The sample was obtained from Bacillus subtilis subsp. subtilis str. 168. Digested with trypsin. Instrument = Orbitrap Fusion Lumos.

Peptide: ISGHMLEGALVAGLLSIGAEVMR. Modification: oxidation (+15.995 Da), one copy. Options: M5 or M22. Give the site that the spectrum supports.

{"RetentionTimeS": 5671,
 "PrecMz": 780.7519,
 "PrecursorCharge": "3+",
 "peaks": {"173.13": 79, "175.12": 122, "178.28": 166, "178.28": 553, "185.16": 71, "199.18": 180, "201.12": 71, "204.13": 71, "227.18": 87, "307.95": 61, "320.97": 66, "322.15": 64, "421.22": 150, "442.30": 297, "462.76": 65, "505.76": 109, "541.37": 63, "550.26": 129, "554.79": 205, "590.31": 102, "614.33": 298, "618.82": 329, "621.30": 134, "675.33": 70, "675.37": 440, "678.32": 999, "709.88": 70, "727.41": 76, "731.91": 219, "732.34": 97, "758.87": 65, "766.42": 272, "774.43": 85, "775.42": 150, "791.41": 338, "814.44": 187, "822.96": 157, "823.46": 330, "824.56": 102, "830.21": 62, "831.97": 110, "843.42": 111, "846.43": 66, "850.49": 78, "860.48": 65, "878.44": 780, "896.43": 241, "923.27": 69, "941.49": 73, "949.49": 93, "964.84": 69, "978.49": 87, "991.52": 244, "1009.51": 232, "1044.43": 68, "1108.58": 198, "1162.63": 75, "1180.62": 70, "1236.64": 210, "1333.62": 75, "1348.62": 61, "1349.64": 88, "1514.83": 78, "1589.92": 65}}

The modification sits at M22, so the peptide is ISGHMLEGALVAGLLSIGAEVM[+15.9949]R. Modification at M22 explains b14++ at 675.37, y6 at 678.32 and y8 at 878.44; modification at M5 does not.

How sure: 99%
Fragment assignments:
678.32,y6
878.44,y8
675.37,b14++
791.41,y7
618.82,b13++
614.33,y6-CH4SO
766.42,b16-H2O++
991.52,y9
896.43,b9
1009.51,b10
731.91,b15++
1236.64,b13
554.79,b11++
1108.58,b11
814.44,y8-CH4SO
199.18,int LL-CO
822.96,b17-H2O++
421.22,y3
775.42,b16++
621.30,y5
550.26,y4
175.12,y1
831.97,b17++
590.31,b12++
227.18,int LL
173.13,a2
727.41,y7-CH4SO
201.12,b2
860.48,b18++
322.15,y2